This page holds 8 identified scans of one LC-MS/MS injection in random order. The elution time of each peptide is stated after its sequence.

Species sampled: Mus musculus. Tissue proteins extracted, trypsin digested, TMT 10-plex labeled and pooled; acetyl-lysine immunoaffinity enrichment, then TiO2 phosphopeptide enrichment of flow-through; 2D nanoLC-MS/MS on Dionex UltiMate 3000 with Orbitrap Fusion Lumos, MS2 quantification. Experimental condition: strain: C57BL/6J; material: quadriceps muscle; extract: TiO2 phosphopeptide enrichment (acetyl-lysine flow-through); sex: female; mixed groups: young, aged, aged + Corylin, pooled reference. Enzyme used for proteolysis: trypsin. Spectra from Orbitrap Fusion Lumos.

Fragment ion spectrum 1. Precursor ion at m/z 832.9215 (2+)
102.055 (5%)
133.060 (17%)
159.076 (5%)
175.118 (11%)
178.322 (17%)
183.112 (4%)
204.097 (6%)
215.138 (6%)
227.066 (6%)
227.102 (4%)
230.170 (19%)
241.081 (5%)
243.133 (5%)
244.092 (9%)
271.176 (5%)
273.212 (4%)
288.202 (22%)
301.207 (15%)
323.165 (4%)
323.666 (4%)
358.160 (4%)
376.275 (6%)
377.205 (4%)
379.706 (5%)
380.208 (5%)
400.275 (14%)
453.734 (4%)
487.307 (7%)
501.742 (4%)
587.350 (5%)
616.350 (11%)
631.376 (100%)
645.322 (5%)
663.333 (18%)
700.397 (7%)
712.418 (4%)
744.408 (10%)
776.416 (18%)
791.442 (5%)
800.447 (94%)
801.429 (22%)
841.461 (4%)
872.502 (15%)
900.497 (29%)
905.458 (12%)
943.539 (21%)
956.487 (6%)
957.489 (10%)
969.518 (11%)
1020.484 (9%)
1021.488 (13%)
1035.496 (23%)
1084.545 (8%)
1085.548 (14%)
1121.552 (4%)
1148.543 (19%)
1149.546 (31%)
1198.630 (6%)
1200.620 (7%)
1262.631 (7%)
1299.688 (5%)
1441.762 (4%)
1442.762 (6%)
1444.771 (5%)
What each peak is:
* 133.06 = y1
* 204.10 = y2
* 377.21 = b1
* 663.33 = b4
* 776.42 = b5
* 905.46 = b6
* 1020.48 = b7
* 1148.54 = b8
* 1085.55 = y10-H2O
* 645.32 = b4-H2O
* 712.42 = b5-CH4SO
* 841.46 = b6-CH4SO
* 956.49 = b7-CH4SO
* 1084.55 = b8-CH4SO
* 102.06 = imm E
* 230.17 = tag ion
Match: (+229.16)-M(+15.99)QGTLEDQIISAN
Confidence: confident
Recorded at 50.4 min

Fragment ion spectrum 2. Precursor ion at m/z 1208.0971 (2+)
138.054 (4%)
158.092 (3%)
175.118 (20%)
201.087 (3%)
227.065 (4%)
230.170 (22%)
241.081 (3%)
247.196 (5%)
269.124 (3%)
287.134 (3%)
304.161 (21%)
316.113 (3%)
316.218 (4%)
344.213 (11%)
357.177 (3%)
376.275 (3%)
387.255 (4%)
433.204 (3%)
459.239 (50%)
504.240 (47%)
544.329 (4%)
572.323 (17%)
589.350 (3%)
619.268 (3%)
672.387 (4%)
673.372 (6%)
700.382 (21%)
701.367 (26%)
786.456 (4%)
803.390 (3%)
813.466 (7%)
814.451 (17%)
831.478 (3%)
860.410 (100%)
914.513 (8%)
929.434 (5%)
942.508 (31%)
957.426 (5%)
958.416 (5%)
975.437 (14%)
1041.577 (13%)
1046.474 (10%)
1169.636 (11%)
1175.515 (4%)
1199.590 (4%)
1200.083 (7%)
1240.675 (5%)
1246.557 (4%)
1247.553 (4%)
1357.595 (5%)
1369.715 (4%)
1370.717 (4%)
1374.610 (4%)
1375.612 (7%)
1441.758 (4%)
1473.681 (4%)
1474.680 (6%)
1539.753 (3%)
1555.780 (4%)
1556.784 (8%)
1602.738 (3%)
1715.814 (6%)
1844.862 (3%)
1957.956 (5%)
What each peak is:
* 175.12 = y1
* 304.16 = y2
* 433.20 = y3
* 504.24 = y4
* 619.27 = y5
* 803.39 = y7
* 860.41 = y8
* 975.44 = y9
* 1046.47 = y10
* 1175.52 = y11
* 1246.56 = y12
* 1374.61 = y13
* 1473.68 = y14
* 1715.81 = y16
* 344.21 = b1
* 459.24 = b2
* 572.32 = b3
* 700.38 = b4
* 813.47 = b5
* 942.51 = b6
* 1041.58 = b7
* 1169.64 = b8
* 1240.68 = b9
* 1369.72 = b10
* 1555.78 = b12
* 158.09 = y1-NH3
* 287.13 = y2-NH3
* 957.43 = y9-H2O
* 958.42 = y9-NH3
* 1357.60 = y13-NH3
* 316.22 = a1
* 544.33 = a3
* 672.39 = a4
* 914.51 = a6
* 1199.59 = precursor-NH3 2+
* 201.09 = internal AE
* 316.11 = internal EAD
* 357.18 = internal DLQ
* 230.17 = tag ion
* 1200.08 = precursor-NH3 2+ 13C
* 1247.55 = y12 13C
* 1370.72 = b10 13C
* 1474.68 = y14 13C
Match: (+229.16)-NDLQLQ(+0.98)VQAEADGLADAEER
Confidence: probable
Recorded at 56.4 min

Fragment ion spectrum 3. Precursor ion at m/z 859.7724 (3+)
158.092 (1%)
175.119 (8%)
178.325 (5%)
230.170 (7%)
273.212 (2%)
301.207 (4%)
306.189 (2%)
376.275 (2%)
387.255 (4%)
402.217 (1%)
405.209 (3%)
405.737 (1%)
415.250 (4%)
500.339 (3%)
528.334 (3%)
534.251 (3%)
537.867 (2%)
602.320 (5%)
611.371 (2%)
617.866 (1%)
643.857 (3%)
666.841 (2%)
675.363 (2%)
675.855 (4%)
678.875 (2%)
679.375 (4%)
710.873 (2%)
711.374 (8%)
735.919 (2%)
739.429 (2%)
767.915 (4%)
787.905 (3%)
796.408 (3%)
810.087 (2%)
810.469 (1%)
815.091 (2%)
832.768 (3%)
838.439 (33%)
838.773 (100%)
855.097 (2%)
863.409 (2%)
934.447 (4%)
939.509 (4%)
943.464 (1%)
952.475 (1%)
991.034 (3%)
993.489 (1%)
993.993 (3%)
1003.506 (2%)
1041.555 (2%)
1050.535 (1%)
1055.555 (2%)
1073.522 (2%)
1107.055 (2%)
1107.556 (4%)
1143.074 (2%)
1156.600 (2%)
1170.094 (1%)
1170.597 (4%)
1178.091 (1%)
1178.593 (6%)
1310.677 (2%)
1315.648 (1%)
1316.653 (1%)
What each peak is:
* 175.12 = y1
* 405.21 = y3
* 534.25 = y4
* 863.41 = y7
* 934.45 = y8
* 602.32 = y10 2+
* 666.84 = y11 2+
* 787.91 = y13 2+
* 301.21 = b1
* 415.25 = b2
* 528.33 = b3
* 675.36 = b4
* 1003.51 = b7
* 158.09 = y1-NH3
* 1073.52 = y9-NH3
* 1315.65 = y11-NH3
* 943.46 = y16-NH3 2+
* 611.37 = b4-CH4SO
* 739.43 = b5-CH4SO
* 810.47 = b6-CH4SO
* 939.51 = b7-CH4SO
* 1310.68 = b10-CH4SO
* 273.21 = a1
* 387.26 = a2
* 500.34 = a3
* 838.44 = precursor-CH4SO 3+
* 230.17 = tag ion
* 1316.65 = y11-NH3 13C
Match: (+229.16)-ANLM(+15.99)QAEIEELRASLEQ(+0.98)TER
Confidence: confident
Recorded at 68.4 min

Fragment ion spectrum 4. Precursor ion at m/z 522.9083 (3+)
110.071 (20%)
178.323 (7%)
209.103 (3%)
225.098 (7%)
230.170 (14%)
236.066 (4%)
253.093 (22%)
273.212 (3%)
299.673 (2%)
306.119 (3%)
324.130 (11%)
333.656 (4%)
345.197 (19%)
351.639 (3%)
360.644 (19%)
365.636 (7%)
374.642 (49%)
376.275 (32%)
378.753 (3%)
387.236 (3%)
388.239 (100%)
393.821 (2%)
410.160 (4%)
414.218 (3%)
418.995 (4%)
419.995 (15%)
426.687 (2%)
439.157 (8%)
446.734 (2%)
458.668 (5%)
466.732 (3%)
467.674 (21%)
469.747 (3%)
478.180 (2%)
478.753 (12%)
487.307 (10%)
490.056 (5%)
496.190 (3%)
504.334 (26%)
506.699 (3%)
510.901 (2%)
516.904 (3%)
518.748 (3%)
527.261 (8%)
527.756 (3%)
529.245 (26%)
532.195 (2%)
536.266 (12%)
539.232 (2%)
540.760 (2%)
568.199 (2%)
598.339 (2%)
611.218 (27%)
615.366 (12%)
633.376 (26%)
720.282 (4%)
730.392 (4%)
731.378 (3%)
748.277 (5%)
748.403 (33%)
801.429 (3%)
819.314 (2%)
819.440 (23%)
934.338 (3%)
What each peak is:
* 376.28 = y1
* 504.33 = y2
* 633.38 = y3
* 748.40 = y4
* 819.44 = y5
* 478.75 = y6 2+
* 536.27 = y7 2+
* 345.20 = b1
* 496.19 = b2
* 611.22 = b3
* 748.28 = b4
* 374.64 = b4 2+
* 819.31 = b5
* 410.16 = b5 2+
* 934.34 = b6
* 467.67 = b6 2+
* 532.20 = b7 2+
* 487.31 = y2-NH3
* 615.37 = y3-H2O
* 730.39 = y4-H2O
* 731.38 = y4-NH3
* 801.43 = y5-H2O
* 469.75 = y6-H2O 2+
* 527.26 = y7-H2O 2+
* 527.76 = y7-NH3 2+
* 478.18 = b2-H2O
* 365.64 = b4-H2O 2+
* 458.67 = b6-H2O 2+
* 720.28 = a4
* 516.90 = precursor-H2O 3+
* 209.10 = internal HA
* 225.10 = internal DH-CO
* 253.09 = internal DH
* 324.13 = internal DHA
* 439.16 = internal DHAD
* 110.07 = imm H
* 230.17 = tag ion
Match: (+229.16)-DC(+47.98)DHADEQK(+229.16)
Confidence: probable
Recorded at 15.4 min

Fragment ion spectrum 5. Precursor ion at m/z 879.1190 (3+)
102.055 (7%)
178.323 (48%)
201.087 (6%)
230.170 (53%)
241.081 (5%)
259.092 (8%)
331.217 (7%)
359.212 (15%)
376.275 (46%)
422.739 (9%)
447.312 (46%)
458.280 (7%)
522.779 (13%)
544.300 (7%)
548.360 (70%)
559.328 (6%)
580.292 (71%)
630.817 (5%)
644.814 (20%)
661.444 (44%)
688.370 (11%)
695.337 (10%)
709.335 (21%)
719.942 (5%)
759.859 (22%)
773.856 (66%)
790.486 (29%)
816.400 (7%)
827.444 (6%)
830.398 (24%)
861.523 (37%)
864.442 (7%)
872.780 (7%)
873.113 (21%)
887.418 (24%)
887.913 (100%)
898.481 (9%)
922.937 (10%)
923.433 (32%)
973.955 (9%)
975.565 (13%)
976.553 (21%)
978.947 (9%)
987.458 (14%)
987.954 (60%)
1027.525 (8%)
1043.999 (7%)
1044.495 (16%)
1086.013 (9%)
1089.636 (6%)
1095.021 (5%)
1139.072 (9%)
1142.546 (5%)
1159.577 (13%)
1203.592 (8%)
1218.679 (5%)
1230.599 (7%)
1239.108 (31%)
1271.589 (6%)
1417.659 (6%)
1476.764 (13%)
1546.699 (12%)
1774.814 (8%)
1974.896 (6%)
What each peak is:
* 376.28 = y1
* 447.31 = y2
* 548.36 = y3
* 661.44 = y4
* 790.49 = y5
* 861.52 = y6
* 976.55 = y7
* 1089.64 = y8
* 1218.68 = y9
* 1476.76 = y11
* 1139.07 = y18 2+
* 359.21 = b1
* 458.28 = b2
* 559.33 = b3
* 688.37 = b4
* 422.74 = b5 2+
* 522.78 = b7 2+
* 1159.58 = b8
* 580.29 = b8 2+
* 644.81 = b9 2+
* 1417.66 = b10
* 709.34 = b10 2+
* 1546.70 = b11
* 773.86 = b11 2+
* 830.40 = b12 2+
* 1774.81 = b13
* 887.91 = b13 2+
* 923.43 = b14 2+
* 1974.90 = b15
* 987.95 = b15 2+
* 1044.50 = b16 2+
* 1095.02 = b17 2+
* 827.44 = b5-NH3
* 898.48 = b6-NH3
* 1027.53 = b7-NH3
* 1142.55 = b8-NH3
* 1271.59 = b9-NH3
* 978.95 = b15-H2O 2+
* 1086.01 = b17-H2O 2+
* 331.22 = a1
* 873.11 = precursor-H2O 3+
* 201.09 = internal AE
* 241.08 = internal EE-H2O
* 259.09 = internal EE
* 102.06 = imm E
* 230.17 = tag ion
Match: (+229.16)-EVTERAEDEEEIN(+0.98)AELTAK(+229.16)
Confidence: confident
Recorded at 54.6 min

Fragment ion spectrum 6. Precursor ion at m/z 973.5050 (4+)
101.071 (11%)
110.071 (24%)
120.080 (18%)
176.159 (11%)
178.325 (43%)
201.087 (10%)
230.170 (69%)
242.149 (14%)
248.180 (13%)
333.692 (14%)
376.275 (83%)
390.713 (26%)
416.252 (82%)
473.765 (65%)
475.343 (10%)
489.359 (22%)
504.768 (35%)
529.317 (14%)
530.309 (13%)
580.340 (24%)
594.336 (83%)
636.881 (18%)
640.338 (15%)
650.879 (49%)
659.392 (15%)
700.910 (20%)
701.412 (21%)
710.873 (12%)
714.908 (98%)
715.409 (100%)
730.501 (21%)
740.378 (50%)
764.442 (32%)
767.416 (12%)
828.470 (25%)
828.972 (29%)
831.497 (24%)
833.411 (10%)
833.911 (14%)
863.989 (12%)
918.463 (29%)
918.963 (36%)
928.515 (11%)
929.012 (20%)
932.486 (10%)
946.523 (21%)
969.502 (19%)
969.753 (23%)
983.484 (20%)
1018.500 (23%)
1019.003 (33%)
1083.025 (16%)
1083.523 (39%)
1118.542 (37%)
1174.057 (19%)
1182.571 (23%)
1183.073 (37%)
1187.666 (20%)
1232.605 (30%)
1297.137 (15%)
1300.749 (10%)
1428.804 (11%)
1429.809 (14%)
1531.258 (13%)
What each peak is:
* 376.28 = y1
* 489.36 = y2
* 730.50 = y4
* 640.34 = y8 2+
* 740.38 = y10 2+
* 833.41 = y12 2+
* 918.46 = y14 2+
* 1018.50 = y16 2+
* 1083.03 = y17 2+
* 1118.54 = y18 2+
* 1182.57 = y19 2+
* 831.50 = b3
* 416.25 = b3 2+
* 946.52 = b4
* 473.77 = b4 2+
* 530.31 = b5 2+
* 1187.67 = b6
* 594.34 = b6 2+
* 1300.75 = b7
* 650.88 = b7 2+
* 1428.80 = b8
* 714.91 = b8 2+
* 764.44 = b9 2+
* 828.47 = b10 2+
* 863.99 = b11 2+
* 928.52 = b12 2+
* 1174.06 = y19-NH3 2+
* 201.09 = internal AE
* 242.15 = internal LQ
* 101.07 = imm Q
* 230.17 = tag ion
* 715.41 = b8 2+ 13C
* 828.97 = b10 2+ 13C
* 833.91 = y12 2+ 13C
* 918.96 = y14 2+ 13C
* 929.01 = b12 2+ 13C
* 1019.00 = y16 2+ 13C
* 1083.52 = y17 2+ 13C
* 1183.07 = y19 2+ 13C
* 1429.81 = b8 13C
Match: (+229.16)-EK(+229.16)N(+0.98)DLQLQVQAEAEGLADAEERC(+45.99)DQLIK(+229.16)
Confidence: confident
Recorded at 80.8 min

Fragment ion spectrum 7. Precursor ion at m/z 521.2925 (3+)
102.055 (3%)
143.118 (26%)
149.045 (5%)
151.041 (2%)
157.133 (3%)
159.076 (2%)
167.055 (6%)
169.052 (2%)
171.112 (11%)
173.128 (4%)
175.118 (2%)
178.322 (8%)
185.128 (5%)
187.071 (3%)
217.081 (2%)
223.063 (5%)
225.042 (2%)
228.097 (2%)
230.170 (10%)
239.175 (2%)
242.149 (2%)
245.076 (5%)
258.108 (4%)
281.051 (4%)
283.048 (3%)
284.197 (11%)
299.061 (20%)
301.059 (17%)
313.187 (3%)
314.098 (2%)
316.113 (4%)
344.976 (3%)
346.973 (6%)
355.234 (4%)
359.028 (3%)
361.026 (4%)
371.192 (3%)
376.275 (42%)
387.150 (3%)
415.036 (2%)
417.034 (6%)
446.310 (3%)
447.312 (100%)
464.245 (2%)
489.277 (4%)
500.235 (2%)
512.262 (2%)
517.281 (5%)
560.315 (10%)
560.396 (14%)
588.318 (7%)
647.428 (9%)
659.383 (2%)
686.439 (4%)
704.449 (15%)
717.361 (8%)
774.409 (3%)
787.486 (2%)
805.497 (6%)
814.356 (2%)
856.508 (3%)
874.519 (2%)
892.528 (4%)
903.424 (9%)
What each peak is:
* 376.28 = y1
* 447.31 = y2
* 560.40 = y3
* 647.43 = y4
* 704.45 = y5
* 805.50 = y6
* 892.53 = y7
* 171.11 = b2
* 284.20 = b3
* 355.23 = b4
* 686.44 = y5-H2O
* 787.49 = y6-H2O
* 874.52 = y7-H2O
* 143.12 = a2
* 157.13 = internal LA-CO
* 159.08 = internal TG
* 185.13 = internal LA
* 187.07 = internal AD
* 217.08 = internal ES
* 245.08 = internal DE
* 258.11 = internal AAD
* 316.11 = internal ADE
* 371.19 = internal LAAD
* 387.15 = internal AADE
* 102.06 = imm E
* 230.17 = tag ion
Match: GILAADESTGSIAK(+229.16)
Confidence: confident
Recorded at 42.9 min

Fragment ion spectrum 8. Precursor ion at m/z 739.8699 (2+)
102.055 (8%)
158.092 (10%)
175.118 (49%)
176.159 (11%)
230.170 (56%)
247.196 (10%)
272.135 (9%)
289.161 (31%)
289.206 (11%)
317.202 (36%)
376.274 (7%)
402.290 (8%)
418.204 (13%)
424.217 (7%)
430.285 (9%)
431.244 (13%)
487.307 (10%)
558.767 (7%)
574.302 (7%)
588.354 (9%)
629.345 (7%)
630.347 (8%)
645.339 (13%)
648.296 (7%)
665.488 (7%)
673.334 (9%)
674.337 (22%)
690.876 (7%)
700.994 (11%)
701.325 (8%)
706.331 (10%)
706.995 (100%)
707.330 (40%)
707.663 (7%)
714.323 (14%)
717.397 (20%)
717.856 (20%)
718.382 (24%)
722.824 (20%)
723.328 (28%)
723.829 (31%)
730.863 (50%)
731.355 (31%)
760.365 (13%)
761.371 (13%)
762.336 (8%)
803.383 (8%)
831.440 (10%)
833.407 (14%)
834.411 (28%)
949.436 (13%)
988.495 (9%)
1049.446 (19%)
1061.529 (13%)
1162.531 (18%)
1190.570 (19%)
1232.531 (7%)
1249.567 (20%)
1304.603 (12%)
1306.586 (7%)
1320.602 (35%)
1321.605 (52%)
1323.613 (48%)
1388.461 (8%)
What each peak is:
* 175.12 = y1
* 289.16 = y2
* 418.20 = y3
* 648.30 = y5
* 762.34 = y6
* 1049.45 = y9
* 1162.53 = y10
* 317.20 = b1
* 430.29 = b2
* 487.31 = b3
* 588.35 = b4
* 717.40 = b5
* 831.44 = b6
* 1061.53 = b8
* 1190.57 = b9
* 1304.60 = b10
* 158.09 = y1-NH3
* 272.14 = y2-NH3
* 289.21 = a1
* 402.29 = a2
* 730.86 = precursor-H2O 2+
* 731.36 = precursor-NH3 2+
* 102.06 = imm E
* 230.17 = tag ion
Match: (+229.16)-SIGTENTEENR
Confidence: confident
Recorded at 19.6 min